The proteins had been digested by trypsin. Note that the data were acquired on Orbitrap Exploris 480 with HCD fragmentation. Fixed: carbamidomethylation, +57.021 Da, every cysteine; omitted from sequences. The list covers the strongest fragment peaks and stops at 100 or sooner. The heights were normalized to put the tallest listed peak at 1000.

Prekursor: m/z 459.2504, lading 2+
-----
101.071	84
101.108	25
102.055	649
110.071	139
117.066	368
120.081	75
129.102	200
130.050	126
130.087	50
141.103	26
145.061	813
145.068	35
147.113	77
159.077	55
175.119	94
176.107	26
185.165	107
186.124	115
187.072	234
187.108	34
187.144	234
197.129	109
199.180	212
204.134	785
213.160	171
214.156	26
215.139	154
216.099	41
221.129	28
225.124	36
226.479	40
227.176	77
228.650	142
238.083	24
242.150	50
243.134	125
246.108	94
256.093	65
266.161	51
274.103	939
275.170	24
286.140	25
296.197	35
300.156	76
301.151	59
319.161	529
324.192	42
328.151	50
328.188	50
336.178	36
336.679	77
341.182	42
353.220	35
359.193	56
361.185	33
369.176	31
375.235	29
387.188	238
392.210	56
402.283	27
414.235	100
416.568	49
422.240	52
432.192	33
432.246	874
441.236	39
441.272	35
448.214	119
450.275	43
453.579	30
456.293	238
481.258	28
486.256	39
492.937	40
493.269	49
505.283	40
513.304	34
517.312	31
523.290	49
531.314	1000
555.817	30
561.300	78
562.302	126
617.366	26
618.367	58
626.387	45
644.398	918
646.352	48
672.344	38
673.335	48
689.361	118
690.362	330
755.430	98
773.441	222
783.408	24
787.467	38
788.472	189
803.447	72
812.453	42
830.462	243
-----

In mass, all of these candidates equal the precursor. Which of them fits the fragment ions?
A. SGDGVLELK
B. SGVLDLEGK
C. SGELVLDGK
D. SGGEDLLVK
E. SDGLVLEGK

Chosen: C (SGELVLDGK).

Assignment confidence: 0.99
Fragment assignments: 101.11 imm(K), 102.06 imm(E), 117.07 a2, 129.10 y1-18, 130.09 y1-17, 145.06 b2, 147.11 y1, 159.08 internal-GE-28, 185.17 internal-LV-28, 186.12 y2-18, 187.07 internal-GE, 187.11 y2-17, 204.13 y2, 213.16 internal-LV, 215.14 internal-EL-28, 225.12 internal-EL-18, 243.13 internal-EL, 246.11 a3, 256.09 b3-18, 266.16 y5^2+, 274.10 b3, 286.14 internal-LDG, 300.16 internal-GEL, 301.15 y3-18, 319.16 y3, 328.19 internal-VLD, 359.19 a4, 369.18 b4-18, 387.19 b4, 414.24 y4-18, 432.25 y4, 441.27 internal-LVLD, 486.26 b5, 513.30 y5-18, 531.31 y5, 626.39 y6-18, 644.40 y6, 755.43 y7-18, 773.44 y7, 812.45 y8-18, 830.46 y8
Further peaks fit a co-eluting peptide: NEITQHTLLHEDVKR/4 at m/z 459.00, with 175.12 y1, 402.28 y3, 517.31 y4, 646.35 y5, 783.41 y6